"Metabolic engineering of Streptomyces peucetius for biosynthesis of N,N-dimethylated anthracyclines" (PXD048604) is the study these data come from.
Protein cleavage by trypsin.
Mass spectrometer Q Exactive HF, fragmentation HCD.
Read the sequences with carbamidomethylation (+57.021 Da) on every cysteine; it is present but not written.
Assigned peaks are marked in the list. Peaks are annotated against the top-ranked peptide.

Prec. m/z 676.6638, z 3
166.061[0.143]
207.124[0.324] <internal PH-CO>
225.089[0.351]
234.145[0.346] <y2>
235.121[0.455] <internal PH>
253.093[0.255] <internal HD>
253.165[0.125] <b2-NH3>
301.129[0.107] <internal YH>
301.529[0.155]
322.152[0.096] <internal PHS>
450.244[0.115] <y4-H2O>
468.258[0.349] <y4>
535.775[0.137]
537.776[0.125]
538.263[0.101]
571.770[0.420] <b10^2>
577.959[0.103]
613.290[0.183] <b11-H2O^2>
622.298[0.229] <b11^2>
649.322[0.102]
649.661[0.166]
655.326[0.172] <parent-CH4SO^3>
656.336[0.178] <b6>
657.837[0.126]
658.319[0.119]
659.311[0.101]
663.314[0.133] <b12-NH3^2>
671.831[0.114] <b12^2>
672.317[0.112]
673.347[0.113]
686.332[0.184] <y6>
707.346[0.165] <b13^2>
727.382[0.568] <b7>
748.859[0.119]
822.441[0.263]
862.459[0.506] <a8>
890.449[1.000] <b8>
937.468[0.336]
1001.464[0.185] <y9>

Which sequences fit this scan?
LRNANSAYHDTVAM[+15.9949]PHSK (confidence 99%)